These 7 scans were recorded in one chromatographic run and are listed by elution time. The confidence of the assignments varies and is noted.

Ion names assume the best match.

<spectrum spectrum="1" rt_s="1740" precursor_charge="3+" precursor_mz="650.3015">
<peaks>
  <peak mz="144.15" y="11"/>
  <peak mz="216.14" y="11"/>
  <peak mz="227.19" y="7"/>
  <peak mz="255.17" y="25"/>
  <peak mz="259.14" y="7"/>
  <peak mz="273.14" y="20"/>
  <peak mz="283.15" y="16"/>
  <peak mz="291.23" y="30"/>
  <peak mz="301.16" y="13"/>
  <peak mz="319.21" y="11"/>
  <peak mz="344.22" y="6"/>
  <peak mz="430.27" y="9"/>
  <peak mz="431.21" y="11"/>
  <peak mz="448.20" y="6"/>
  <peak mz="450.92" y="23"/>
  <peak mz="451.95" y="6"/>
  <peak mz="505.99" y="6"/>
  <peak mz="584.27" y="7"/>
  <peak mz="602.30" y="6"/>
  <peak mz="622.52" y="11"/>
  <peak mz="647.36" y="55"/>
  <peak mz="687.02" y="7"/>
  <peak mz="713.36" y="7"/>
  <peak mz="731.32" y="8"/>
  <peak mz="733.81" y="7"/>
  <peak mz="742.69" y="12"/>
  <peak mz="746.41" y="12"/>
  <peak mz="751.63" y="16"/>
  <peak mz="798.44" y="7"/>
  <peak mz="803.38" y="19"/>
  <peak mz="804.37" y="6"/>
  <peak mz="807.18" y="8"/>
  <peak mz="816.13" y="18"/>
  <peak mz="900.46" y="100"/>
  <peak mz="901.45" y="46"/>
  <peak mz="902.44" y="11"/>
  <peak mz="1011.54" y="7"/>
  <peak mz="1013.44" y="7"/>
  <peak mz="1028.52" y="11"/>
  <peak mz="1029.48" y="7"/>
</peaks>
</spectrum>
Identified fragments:
* 431.21 = y3
* 216.14 = y3++
* 647.36 = y5
* 746.41 = y6
* 803.38 = y7
* 900.46 = y8
* 450.92 = y8++
* 1028.52 = y9
* 622.52 = y11++
* 751.63 = y13++
* 816.13 = y14++
* 319.21 = b2
* 448.20 = b3
* 602.30 = b10++
* 1011.54 = y9-NH3
* 505.99 = y9-H2O++
* 301.16 = b2-H2O
* 144.15 = a1
* 291.23 = a2
* 804.37 = y7 13C
* 901.45 = y8 13C
* 1029.48 = y9 13C
Candidates:
1. (+42.01)-EFEEESKQPGVSEQQR: 75%

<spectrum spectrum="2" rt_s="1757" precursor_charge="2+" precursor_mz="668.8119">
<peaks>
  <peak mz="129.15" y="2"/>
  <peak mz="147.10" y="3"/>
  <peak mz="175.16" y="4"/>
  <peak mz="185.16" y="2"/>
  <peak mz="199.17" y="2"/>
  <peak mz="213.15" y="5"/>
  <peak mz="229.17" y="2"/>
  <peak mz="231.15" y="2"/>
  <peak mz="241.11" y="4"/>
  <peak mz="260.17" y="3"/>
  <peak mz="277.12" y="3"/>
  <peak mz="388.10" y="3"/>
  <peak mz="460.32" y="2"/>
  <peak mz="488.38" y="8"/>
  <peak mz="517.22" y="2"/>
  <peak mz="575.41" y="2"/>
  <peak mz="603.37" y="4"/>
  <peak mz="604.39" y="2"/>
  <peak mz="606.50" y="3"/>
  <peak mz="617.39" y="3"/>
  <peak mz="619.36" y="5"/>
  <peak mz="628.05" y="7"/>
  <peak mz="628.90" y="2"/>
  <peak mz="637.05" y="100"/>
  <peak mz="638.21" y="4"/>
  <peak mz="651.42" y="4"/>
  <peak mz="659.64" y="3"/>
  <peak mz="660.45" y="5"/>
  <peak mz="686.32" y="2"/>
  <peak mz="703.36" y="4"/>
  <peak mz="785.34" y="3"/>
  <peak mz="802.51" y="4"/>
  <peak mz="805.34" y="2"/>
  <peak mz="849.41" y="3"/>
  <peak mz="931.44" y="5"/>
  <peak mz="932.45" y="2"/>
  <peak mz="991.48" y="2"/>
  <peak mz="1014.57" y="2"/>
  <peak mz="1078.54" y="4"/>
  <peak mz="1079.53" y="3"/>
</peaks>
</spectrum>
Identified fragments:
* 175.16 = y1
* 488.38 = y4
* 603.37 = y5
* 991.48 = y9
* 199.17 = b1
* 619.36 = b5
* 849.41 = b7
Candidates:
1. (+42.01)-RM(+15.99)GESDDSILR: 40%

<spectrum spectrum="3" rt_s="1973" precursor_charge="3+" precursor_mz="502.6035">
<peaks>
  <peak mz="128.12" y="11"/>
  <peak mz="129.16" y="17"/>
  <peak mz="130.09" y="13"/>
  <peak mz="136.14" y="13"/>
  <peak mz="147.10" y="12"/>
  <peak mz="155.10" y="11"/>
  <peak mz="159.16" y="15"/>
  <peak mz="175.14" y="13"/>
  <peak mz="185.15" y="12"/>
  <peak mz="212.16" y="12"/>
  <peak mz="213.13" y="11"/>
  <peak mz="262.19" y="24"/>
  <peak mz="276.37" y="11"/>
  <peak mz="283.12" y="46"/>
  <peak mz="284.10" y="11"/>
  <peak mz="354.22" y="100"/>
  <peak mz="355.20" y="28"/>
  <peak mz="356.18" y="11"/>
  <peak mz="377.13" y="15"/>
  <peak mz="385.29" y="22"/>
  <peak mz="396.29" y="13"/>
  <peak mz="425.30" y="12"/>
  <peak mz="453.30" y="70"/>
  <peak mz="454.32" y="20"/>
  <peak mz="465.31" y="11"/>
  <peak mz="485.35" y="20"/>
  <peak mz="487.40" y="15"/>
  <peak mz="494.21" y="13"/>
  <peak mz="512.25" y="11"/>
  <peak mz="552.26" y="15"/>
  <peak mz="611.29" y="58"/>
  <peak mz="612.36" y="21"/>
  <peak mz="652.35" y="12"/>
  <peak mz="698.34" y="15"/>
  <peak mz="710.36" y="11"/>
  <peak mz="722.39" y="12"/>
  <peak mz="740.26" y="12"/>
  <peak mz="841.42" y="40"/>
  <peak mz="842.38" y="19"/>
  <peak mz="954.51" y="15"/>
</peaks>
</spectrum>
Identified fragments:
* 147.10 = y1
* 385.29 = y3
* 611.29 = y5
* 740.26 = y6
* 841.42 = y7
* 954.51 = y8
* 155.10 = b2
* 212.16 = b3
* 283.12 = b4
* 354.22 = b5
* 453.30 = b6
* 129.16 = y1-H2O
* 722.39 = y6-H2O
* 425.30 = a6
* 552.26 = b7 or b12-H2O++
* 355.20 = b5 13C
* 454.32 = b6 13C
* 842.38 = y7 13C
Candidates:
1. (+26.02)-AGGAAVVITEPEHTK: 90%

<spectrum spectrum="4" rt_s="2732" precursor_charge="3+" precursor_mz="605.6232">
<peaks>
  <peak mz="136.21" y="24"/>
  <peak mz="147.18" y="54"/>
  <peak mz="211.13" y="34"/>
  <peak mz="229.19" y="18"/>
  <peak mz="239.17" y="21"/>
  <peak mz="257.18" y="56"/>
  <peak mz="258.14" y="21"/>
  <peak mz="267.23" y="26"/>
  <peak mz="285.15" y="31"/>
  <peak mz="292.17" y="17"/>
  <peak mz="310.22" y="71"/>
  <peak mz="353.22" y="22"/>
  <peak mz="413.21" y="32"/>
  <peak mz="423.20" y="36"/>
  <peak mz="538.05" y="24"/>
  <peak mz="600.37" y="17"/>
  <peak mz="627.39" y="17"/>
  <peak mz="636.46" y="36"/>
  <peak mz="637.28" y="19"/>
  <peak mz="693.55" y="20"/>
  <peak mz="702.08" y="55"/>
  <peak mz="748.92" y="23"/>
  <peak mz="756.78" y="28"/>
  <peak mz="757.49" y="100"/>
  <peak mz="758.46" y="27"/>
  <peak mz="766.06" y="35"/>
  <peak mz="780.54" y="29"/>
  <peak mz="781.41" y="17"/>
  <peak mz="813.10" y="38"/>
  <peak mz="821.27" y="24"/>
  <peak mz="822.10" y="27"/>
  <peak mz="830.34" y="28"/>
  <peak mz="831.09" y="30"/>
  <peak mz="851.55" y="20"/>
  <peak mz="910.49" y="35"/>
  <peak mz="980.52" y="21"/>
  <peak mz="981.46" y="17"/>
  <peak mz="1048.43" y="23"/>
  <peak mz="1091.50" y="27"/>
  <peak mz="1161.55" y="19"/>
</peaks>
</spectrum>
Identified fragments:
* 147.18 = y1
* 310.22 = y2
* 423.20 = y3
* 538.05 = y4
* 910.49 = y7
* 1161.55 = y9
* 702.08 = y11++
* 766.06 = y12++
* 830.34 = y13++
* 285.15 = b2
* 413.21 = b3
* 292.17 = y2-H2O
* 267.23 = b2-H2O
* 257.18 = a2
* 636.46 = y10-H2O++ or b5-H2O
* 136.21 = Imm-Y
Candidates:
1. (+42.01)-IEQLQNHENEDIYK: 80%

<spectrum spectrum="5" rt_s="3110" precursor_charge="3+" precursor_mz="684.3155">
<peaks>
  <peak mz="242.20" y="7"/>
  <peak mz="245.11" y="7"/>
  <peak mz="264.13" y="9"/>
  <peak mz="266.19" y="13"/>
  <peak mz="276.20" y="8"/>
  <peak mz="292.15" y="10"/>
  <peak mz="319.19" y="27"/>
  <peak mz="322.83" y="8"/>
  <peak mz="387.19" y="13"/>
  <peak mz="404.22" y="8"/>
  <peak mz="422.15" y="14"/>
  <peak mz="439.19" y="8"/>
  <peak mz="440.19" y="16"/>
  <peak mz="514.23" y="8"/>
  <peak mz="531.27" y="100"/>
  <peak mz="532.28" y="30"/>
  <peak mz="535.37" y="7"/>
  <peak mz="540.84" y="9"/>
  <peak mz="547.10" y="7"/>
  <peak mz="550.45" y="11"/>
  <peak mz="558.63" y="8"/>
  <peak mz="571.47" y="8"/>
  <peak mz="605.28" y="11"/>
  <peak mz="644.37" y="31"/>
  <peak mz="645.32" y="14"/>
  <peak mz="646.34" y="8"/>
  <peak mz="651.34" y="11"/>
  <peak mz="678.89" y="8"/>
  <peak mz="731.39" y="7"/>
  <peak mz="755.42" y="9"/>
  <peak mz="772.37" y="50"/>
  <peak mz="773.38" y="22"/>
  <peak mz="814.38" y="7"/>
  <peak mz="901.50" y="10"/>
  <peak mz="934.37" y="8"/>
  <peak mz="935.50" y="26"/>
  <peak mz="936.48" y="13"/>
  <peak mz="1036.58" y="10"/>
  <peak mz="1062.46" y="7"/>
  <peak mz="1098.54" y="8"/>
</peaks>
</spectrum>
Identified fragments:
* 319.19 = y3
* 531.27 = y5
* 266.19 = y5++
* 644.37 = y6
* 322.83 = y6++
* 772.37 = y7
* 387.19 = y7++
* 935.50 = y8
* 1036.58 = y9
* 814.38 = b7
* 901.50 = b8
* 558.63 = b10++
* 245.11 = y2-NH3
* 514.23 = y5-NH3
* 755.42 = y7-NH3
* 439.19 = b4-H2O
* 440.19 = b4-NH3
* 1098.54 = b10-H2O
* 532.28 = y5 13C
* 645.32 = y6 13C
* 773.38 = y7 13C
* 936.48 = y8 13C
Candidates:
1. (+42.01)-QQSALDESNTYQLPDGSR: 35%

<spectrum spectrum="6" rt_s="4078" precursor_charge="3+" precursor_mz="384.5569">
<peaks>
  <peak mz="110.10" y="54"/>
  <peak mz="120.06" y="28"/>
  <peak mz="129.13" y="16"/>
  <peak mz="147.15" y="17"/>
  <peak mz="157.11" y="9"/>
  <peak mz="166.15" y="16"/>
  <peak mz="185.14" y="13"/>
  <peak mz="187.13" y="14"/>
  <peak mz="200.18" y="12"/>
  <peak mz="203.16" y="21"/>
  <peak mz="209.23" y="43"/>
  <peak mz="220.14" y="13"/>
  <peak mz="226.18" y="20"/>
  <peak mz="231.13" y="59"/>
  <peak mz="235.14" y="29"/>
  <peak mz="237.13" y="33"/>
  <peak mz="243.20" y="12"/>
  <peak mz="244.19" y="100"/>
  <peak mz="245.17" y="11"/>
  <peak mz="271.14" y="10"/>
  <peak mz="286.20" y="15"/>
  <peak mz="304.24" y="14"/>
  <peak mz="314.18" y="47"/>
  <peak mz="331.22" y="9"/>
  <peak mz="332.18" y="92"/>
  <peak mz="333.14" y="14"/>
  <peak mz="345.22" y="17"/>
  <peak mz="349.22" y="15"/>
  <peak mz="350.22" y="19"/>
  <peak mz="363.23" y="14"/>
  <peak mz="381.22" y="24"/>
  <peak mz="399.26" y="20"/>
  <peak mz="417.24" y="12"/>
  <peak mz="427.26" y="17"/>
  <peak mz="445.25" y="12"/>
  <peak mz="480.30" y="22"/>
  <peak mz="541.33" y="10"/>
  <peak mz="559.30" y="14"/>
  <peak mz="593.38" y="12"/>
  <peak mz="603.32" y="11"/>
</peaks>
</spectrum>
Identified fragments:
* 147.15 = y1
* 244.19 = y2
* 381.22 = y3
* 480.30 = y4
* 593.38 = y5
* 231.13 = b2
* 332.18 = b3
* 445.25 = b4
* 559.30 = b5
* 129.13 = y1-H2O
* 226.18 = y2-H2O
* 363.23 = y3-H2O
* 314.18 = b3-H2O
* 427.26 = b4-H2O
* 541.33 = b5-H2O
* 203.16 = a2
* 304.24 = a3
* 417.24 = a4
* 110.10 = Imm-H
* 120.06 = Imm-F
Candidates:
1. (+26.02)-FGTINIVHPK: 90%

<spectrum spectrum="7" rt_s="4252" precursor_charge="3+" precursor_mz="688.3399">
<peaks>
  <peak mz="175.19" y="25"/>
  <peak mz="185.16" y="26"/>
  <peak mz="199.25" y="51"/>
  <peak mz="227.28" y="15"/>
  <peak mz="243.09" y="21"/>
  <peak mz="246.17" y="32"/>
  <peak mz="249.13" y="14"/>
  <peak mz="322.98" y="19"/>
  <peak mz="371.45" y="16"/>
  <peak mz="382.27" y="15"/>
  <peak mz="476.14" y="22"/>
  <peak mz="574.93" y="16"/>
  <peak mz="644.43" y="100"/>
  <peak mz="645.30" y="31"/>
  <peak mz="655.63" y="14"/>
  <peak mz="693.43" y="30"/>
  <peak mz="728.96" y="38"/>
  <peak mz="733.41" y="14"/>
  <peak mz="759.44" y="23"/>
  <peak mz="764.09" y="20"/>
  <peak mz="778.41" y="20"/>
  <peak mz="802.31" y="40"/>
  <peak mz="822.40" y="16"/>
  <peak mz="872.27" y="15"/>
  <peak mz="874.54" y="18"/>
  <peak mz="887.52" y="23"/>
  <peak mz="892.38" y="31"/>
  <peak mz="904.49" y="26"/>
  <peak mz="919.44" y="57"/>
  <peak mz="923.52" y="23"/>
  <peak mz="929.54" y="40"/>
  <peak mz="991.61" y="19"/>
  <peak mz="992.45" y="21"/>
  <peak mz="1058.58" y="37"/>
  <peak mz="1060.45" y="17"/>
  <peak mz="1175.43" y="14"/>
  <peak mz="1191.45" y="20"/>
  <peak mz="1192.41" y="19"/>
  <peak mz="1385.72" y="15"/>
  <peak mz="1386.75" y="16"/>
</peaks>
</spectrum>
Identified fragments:
* 175.19 = y1
* 246.17 = y2
* 476.14 = y4
* 644.43 = y6
* 322.98 = y6++
* 759.44 = y7
* 929.54 = y9
* 1058.58 = y10
* 1386.75 = y13
* 574.93 = y16+++
* 892.38 = b8
* 733.41 = y14-H2O++
* 243.09 = a2
* 645.30 = y6 13C
Candidates:
1. (+42.01)-DLAHTPSQLEGLDPATEAR: 30%

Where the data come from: Species in the dataset: Homo sapiens and Mus musculus. The study asks whether disrupting selenocysteine metabolism upstream of GPX4 drives oxidative cell death, measuring protein S-cysteinylation. PSTK-knockout human HT-1080 cells and Txnrd1-knockout mouse Pfa1 cells were treated with or without buthionine sulfoximine to deplete glutathione, in the presence of liproxstatin-1, and cysteinylated, NEM-capped and unmodified cysteines were quantified in the same run. The sample: extract: in-gel tryptic digest. Protease for the digest: trypsin. The spectra come from Orbitrap Fusion Lumos, and fragmentation was by HCD. Expect fragment mass errors of up to 0.5 m/z.